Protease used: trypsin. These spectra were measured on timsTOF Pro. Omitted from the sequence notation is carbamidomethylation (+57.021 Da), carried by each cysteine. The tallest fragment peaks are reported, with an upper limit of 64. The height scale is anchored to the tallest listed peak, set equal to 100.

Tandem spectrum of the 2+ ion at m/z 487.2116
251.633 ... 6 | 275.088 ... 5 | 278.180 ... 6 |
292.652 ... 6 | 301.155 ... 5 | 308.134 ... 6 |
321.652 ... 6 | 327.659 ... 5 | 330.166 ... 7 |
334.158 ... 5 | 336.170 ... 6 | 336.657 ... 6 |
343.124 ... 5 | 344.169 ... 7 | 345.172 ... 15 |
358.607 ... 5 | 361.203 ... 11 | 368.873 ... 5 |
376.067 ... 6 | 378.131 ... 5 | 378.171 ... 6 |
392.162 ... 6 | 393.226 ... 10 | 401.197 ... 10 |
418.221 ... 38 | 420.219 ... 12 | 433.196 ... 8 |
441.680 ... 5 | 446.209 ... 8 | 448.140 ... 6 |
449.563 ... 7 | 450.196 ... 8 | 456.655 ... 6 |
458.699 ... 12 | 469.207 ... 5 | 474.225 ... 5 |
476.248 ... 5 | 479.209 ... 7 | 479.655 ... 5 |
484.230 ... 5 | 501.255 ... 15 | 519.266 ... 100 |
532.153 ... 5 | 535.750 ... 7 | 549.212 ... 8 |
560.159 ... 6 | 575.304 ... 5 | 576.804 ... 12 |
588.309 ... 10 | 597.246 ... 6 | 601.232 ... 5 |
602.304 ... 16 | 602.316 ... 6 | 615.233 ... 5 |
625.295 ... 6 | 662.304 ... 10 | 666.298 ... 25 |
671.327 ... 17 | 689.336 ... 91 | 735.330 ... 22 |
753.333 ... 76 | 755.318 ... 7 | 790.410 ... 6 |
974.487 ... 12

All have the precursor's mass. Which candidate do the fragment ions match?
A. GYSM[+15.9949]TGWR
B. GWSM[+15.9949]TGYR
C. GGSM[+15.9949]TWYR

Chosen: A (GYSM[+15.9949]TGWR). In terms of matched b and y ions, the counts are 6 for A, 1 for B and 1 for C.

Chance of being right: 0.99
Assignments: y2 361.203, y3 418.221, y4 519.266, y5 666.298, y6 753.333, y7++ 458.699, y2-NH3 344.169, y3-NH3 401.197, y4-H2O 501.255, y5-CH4SO 602.304, y6-CH4SO 689.336, y6-H2O 735.330, y7-NH3++ 450.196